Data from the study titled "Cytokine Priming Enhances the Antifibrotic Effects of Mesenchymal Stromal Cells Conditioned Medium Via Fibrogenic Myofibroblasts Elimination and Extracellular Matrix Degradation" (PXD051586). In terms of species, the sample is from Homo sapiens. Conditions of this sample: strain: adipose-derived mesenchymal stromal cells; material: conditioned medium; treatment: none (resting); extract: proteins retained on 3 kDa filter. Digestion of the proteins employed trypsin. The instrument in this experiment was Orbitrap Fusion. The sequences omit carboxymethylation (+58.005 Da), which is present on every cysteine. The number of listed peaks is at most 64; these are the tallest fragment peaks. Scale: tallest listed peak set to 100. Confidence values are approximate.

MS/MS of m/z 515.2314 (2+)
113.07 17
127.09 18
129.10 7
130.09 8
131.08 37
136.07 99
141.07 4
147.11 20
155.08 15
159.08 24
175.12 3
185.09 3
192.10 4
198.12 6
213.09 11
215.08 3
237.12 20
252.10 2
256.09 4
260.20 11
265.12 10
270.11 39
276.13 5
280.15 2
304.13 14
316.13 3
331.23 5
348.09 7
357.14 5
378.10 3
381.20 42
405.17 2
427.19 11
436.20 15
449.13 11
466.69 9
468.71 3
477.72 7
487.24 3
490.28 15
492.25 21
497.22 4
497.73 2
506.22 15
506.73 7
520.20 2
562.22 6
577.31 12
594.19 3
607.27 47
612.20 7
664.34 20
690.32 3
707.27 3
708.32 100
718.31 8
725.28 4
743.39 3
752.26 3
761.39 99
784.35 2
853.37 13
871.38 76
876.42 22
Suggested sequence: GTYTDCAIK
Assignment confidence: 0.99
Mods: only the fixed ones | Precursor mass error: -0.2 ppm | Matched intensity: 59% | Taxon: Homo sapiens
Peaks accounted for: 147.11 -> y(1) | 260.20 -> y(2) | 331.23 -> y(3) | 492.25 -> y(4) | 607.27 -> y(5) | 708.32 -> y(6) | 871.38 -> y(7) | 436.20 -> y(7)^2+ | 159.08 -> b(2) | 129.10 -> y(1)-H2O | 130.09 -> y(1)-NH3 | 853.37 -> y(7)-H2O | 427.19 -> y(7)-H2O^2+ | 477.72 -> y(8)-H2O^2+ | 141.07 -> b(2)-H2O | 304.13 -> b(3)-H2O | 405.17 -> b(4)-H2O | 520.20 -> b(5)-H2O | 752.26 -> b(7)-H2O | 131.08 -> a(2) | 506.22 -> prec-H2O^2+ | 237.12 -> TY-CO internal | 265.12 -> TY internal | 348.09 -> DCA internal | 378.10 -> TDC internal | 449.13 -> TDCA internal | 136.07 -> Y immonium
Likely interfering peptide: GPDPSSPAFR/2 at m/z 515.75, with 155.08 -> b(2) | 175.12 -> y(1) | 270.11 -> b(3) | 490.28 -> y(4) | 577.31 -> y(5) | 664.34 -> y(6) | 761.39 -> y(7) | 876.42 -> y(8)